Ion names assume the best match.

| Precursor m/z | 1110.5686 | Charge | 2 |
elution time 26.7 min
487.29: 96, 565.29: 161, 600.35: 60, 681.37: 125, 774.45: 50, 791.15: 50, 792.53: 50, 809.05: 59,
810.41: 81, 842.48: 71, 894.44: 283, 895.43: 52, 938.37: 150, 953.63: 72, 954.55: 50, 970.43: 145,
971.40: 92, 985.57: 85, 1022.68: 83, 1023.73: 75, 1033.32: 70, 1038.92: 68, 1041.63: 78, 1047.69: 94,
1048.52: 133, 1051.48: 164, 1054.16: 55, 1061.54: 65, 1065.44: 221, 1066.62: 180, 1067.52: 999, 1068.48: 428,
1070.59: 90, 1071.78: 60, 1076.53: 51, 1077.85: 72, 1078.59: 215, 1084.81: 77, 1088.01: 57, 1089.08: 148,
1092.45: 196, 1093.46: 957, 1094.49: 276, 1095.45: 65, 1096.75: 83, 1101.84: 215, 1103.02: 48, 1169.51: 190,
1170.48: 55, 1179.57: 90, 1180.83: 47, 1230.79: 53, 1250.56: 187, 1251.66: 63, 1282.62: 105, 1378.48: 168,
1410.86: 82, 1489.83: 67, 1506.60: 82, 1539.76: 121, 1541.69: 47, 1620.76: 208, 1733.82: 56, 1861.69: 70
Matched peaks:
487.29,b2
600.35,b3
681.37,y6
810.41,y7
842.48,b5
938.37,y8
970.43,b6
971.40,b6+i
1033.32,y9-18
1041.63,b7
1051.48,y9
1101.84,parent-18(2+)
1169.51,b8
1170.48,b8+i
1179.57,y10
1250.56,y11
1251.66,y11+i
1282.62,b9
1378.48,y12
1506.60,y13
1539.76,b11
1620.76,y14
1733.82,y15
Best match: (tmt)-EQINQQAQLQEFGQSSR
Certainty: 0.99
Modifications: a TMT 6/10/11-plex tag on the N-terminus
Chemical formula: C90[13C]4H151N28[15N]O33
Bond coverage: 10 of 16
Protein: Ubiquitin carboxyl-terminal hydrolase 34 (Usp34, Q6ZQ93)
Observed mass: 2219.123 Da
Order not fixed by the main ion series: E1-Q2, F12-R17

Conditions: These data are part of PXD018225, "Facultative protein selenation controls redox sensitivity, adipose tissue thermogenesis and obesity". Species of origin: Mus musculus. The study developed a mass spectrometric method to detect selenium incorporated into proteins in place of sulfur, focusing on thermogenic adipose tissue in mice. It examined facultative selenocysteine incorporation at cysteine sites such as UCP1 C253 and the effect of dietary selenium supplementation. Protease used: trypsin. Mass spectrometer LTQ Orbitrap Velos, fragmentation CID. Fragment masses are of low resolution, good to about 0.5 m/z.